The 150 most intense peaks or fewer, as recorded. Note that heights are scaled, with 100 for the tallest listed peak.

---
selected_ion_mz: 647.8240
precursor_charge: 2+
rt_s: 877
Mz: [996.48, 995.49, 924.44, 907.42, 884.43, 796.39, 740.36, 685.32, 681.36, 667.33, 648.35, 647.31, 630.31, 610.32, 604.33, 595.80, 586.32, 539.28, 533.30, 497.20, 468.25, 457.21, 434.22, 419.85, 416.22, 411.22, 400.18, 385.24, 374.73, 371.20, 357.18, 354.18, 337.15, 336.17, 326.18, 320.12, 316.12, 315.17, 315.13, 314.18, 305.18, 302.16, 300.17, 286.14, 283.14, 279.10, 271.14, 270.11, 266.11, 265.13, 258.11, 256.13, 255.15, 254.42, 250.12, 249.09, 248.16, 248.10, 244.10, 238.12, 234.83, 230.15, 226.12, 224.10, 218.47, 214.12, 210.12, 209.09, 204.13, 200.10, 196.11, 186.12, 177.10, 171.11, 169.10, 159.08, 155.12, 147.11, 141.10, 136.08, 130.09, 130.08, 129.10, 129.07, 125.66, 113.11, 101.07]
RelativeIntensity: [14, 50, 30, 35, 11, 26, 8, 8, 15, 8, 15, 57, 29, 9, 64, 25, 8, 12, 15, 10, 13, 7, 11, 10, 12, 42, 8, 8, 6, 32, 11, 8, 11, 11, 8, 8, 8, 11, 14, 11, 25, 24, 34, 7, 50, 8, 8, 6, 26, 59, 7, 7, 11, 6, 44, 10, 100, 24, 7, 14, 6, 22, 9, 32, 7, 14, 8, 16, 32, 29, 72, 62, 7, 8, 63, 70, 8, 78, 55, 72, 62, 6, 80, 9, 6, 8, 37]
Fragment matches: {"248.16": "y2", "129.10": "y1-H2O", "147.11": "y1", "136.08": "Imm-Y", "130.09": "y1-NH3", "283.14": "b2-NH3", "995.49": "y9", "411.22": "y3", "101.07": "Imm-Q", "907.42": "y8-NH3", "300.17": "b2", "371.20": "b3", "924.44": "y8", "796.39": "y7", "230.15": "y2-H2O", "681.36": "y6", "996.48": "y9 iso1", "315.13": "int(AQD)", "539.28": "y4", "884.43": "b8", "610.32": "y5", "667.33": "b6-H2O", "271.14": "int(AAQ)", "685.32": "b6", "354.18": "b3-NH3", "258.11": "int(DAA)"}
Ranked matches:
1. (cam)-NKAQDAAQYTK (confidence 0.60)
2. NK(cam)AQDAAQYTK (confidence 0.15)
The fragments leave the site open.
Precursor neutral mass: 1293.633 Da

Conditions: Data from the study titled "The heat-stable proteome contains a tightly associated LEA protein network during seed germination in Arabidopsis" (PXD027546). The material is from Arabidopsis thaliana. Conditions of this sample: strain: Col-0; genotype: wild type; extract: heat-stable protein fraction. The proteins were cleaved with trypsin. Instrument: Q Exactive HF, HCD.